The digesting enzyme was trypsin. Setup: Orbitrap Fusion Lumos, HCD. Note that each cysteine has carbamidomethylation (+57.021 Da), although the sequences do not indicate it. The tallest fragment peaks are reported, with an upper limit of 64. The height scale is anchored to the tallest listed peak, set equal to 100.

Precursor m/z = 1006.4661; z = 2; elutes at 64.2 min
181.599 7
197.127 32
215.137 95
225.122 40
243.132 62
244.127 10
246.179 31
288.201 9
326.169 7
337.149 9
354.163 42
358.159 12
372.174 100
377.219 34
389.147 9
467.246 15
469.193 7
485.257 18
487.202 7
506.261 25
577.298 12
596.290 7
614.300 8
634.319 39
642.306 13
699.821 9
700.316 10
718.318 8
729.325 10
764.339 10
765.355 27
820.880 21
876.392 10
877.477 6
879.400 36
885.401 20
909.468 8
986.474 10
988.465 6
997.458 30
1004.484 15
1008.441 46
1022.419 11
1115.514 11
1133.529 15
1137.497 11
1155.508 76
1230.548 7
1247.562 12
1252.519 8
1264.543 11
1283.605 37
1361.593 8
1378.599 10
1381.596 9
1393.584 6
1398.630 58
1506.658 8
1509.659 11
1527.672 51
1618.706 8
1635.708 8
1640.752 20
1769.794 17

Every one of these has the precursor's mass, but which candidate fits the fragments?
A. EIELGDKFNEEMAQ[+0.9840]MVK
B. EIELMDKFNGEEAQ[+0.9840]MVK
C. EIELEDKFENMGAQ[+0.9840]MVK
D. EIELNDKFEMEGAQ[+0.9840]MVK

Which one? C, EIELEDKFENMGAQ[+0.9840]MVK. The counts of b and y ions that match are 16 for A, 16 for B, 31 for C and 18 for D.

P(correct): 99%
Marked peaks: 215.14 [a2]; 225.12 [b2-H2O]; 243.13 [b2]; 244.13 [internal DK]; 246.18 [y2]; 354.16 [b3-H2O]; 358.16 [internal LED]; 372.17 [b3]; 377.22 [y3]; 389.15 [internal MGAQ[+0.9840]]; 467.25 [b4-H2O]; 485.26 [b4]; 487.20 [internal ELED]; 506.26 [y4]; 577.30 [y5]; 596.29 [b5-H2O]; 614.30 [b5]; 634.32 [y6]; 642.31 [y11++]; 699.82 [y12++]; 700.32 [y12++ M+1]; 718.32 [b12++]; 729.33 [b6]; 764.34 [y13++]; 765.36 [y7]; 820.88 [y14++]; 876.39 [y15-H2O++]; 879.40 [y8]; 885.40 [y15++]; 986.47 [b8-H2O]; 997.46 [p-H2O++]; 1004.48 [b8]; 1008.44 [y9]; 1115.51 [b9-H2O]; 1133.53 [b9]; 1137.50 [y10-H2O]; 1155.51 [y10]; 1230.55 [b10-NH3]; 1247.56 [b10]; 1283.61 [y11]; 1361.59 [b11-NH3]; 1378.60 [b11]; 1381.60 [y12-NH3]; 1398.63 [y12]; 1506.66 [b13]; 1509.66 [y13-H2O]; 1527.67 [y13]; 1635.71 [b14]; 1640.75 [y14]; 1769.79 [y15]